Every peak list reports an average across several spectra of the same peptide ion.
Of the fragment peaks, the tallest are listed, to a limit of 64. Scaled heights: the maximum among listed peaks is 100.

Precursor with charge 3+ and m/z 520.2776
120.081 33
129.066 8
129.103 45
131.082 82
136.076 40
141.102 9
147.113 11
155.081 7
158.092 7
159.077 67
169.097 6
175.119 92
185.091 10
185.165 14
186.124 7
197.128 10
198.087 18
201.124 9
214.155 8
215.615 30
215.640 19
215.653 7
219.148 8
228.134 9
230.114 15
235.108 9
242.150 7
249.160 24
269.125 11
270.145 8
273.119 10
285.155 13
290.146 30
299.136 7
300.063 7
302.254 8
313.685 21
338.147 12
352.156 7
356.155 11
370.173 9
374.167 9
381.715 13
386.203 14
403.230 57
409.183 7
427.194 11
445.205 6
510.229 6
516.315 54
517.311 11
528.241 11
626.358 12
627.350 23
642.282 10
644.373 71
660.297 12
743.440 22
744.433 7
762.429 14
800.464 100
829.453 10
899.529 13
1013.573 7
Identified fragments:
129.066,AG internal
131.082,a2
158.092,y1-17
159.077,b2
175.119,y1
214.155,QI-28 internal
228.134,VQ internal
230.114,b3
242.150,QI internal
269.125,b4-18
273.119,y2-17
285.155,GVQ internal
290.146,y2
313.685,y5-18^2
356.155,b5-18
374.167,b5
386.203,y3-17
403.230,y3
427.194,b6-18
445.205,b6
516.315,y4
517.311,y4+i
528.241,b7-18
626.358,y5-18
627.350,y5-17
642.282,b8-18
644.373,y5
660.297,b8
743.440,y6
744.433,y6+i
800.464,y7
899.529,y8
1013.573,y9
Suggested sequence: SAAGSATNVGVQILDR (99%)
Mods: none | Elemental formula: C64H111N21O24 | Backbone bonds with an ion: 13 of 15 | Source protein: Type-1 fimbrial protein, A chain (fimA, P04128) | Location: 114-129 | Order taken from the database: S1-A2, G4-S5

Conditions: Taxonomy: Escherichia coli. Ion dissociation was performed by HCD.